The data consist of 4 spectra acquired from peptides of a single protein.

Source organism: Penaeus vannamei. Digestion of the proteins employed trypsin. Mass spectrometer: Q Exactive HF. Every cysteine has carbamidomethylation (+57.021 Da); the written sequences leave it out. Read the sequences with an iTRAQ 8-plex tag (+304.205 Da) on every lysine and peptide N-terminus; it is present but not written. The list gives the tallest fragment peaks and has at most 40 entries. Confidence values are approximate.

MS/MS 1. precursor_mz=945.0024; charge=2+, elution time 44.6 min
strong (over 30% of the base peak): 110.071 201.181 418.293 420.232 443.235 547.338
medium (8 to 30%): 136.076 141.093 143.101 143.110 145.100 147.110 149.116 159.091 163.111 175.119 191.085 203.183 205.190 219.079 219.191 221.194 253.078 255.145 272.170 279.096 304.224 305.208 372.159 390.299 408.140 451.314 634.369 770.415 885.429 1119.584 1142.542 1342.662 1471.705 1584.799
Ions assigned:
443.24 y4
418.29 b1
547.34 b2
770.42 y7
1142.54 y11
175.12 y1
255.15 y2-NH3
634.37 b3
1471.71 y14
1342.66 y13
272.17 y2
1119.58 b8
390.30 a1
Plausible peptides:
1. LESIGAEDIVDGNPR (very high, 99%)

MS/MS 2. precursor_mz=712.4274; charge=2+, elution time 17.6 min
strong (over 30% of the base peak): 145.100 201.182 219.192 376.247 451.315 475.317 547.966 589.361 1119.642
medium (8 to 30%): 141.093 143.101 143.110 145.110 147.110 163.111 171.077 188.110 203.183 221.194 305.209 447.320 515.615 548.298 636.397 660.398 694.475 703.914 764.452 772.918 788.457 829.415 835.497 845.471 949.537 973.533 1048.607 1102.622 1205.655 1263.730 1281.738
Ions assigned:
376.25 b1
451.32 y1
475.32 b2
589.36 b3
305.21 whole tag
636.40 y3
949.54 y6
660.40 b4
1048.61 y7
788.46 b5
703.91 p-NH3++
973.53 b7
447.32 a2
845.47 b6
835.50 y5
764.45 y4
Plausible peptides:
1. AVNAQGQK (very high, 99%)

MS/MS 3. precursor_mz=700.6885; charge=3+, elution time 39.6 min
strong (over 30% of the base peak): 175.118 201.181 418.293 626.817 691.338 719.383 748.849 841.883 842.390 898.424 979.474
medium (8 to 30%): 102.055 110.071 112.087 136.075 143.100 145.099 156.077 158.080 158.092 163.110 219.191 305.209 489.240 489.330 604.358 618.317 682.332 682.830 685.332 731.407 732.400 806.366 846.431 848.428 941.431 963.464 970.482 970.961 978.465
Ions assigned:
175.12 y1
691.34 y11++
842.39 y14++ isotope
418.29 b1
748.85 y12++
719.38 b4
626.82 y10++
841.88 y14++
136.08 imm Y
731.41 y6
604.36 b3
846.43 y7
618.32 y5
305.21 whole tag
489.33 b2
685.33 b9++
102.06 imm E
848.43 b5
806.37 y13++
682.83 y11-NH3++
158.09 y1-NH3
682.33 y11-H2O++
112.09 imm R-NH3
963.46 b14++
Plausible peptides:
1. LADDESYRDLSNLER (very high, 99%)

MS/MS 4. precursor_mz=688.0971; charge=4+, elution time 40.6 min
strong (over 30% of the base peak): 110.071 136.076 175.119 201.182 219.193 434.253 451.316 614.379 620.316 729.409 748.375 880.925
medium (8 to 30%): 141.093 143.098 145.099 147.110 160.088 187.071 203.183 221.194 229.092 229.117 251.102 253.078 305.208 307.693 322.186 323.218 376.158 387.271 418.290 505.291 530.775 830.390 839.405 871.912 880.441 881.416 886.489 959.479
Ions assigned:
451.32 y1
748.38 b4
136.08 imm Y
620.32 b3
434.25 b1
614.38 y2
729.41 y3
110.07 imm H
871.91 b14-H2O++
505.29 b2
830.39 b13++
229.12 ID internal
187.07 AD internal
307.69 y2++
Plausible peptides:
1. EADQIDAATSSHETFLDYK (very high, 99%)

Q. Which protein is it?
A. Putative spectrin beta chain, non-erythrocytic 2 isoform X3 (C7M84_025115, A0A423TZ36).